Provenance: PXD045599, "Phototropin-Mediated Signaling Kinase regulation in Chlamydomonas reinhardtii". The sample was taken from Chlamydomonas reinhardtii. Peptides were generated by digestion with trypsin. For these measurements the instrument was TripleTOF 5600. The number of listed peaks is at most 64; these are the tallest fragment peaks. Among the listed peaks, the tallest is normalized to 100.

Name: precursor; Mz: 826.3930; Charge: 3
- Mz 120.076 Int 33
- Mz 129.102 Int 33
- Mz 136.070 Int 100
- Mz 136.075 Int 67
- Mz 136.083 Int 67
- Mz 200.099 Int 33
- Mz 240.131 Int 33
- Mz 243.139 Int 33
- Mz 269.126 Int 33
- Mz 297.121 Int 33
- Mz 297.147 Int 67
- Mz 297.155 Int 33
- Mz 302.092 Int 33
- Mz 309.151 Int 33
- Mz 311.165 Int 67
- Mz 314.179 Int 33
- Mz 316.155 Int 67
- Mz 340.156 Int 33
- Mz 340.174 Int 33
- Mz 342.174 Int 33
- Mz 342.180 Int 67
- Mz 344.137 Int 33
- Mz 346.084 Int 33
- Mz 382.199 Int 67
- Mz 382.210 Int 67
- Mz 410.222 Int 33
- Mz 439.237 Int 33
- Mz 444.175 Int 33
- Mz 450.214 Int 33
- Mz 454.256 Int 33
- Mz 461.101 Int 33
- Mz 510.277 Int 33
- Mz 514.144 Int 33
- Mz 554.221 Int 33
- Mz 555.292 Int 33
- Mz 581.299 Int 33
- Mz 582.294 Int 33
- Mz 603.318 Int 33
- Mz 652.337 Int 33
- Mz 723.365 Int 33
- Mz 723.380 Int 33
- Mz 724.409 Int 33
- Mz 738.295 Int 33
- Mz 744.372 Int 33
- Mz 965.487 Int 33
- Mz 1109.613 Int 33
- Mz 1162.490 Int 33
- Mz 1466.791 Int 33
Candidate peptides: {"AAGAAPAAAAPAFAQSAAAADDDDLYN": 0.80, "something unlisted": 0.20}
Fragment matches: 136.075 imm(Y); 200.099 b3+; 342.180 b5+; 439.237 b6+; 510.277 b7+; 581.299 b8+; 652.337 b9+; 723.380 b10+